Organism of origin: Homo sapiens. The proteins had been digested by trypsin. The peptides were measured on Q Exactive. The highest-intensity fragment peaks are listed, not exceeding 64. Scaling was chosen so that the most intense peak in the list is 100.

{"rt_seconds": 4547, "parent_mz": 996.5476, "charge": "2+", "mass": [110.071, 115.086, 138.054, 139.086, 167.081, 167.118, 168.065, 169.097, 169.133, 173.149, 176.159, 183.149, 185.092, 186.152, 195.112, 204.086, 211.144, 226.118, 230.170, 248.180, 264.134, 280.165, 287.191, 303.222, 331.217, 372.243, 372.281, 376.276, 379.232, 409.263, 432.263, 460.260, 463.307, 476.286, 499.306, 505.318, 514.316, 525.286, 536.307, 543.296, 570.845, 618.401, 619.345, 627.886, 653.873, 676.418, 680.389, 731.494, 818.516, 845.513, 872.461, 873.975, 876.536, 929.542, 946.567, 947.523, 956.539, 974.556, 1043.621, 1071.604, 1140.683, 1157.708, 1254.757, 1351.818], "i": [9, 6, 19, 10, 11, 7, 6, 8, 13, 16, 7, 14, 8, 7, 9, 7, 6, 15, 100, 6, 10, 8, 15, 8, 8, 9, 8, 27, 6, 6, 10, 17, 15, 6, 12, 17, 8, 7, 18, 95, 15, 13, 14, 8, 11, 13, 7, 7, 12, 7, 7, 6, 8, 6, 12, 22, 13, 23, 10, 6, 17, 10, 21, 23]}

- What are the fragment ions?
  376.276: y1
463.307: y2
676.418: y4
876.536: y6
1157.708: y9
1254.757: y10
627.886: y10++
1351.818: y11
331.217: b1
460.260: b2
1043.621: y8-NH3
1140.683: y9-NH3
570.845: y9-NH3++
543.296: b3-H3PO4
303.222: a1
432.263: a2
379.232: PPLA internal
476.286: PPPLA internal
230.170: cleaved tag

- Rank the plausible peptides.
  [+229.1629]-TET[+79.9663]PPPLASLNVSK[+229.1629]
Chance of being right: 99%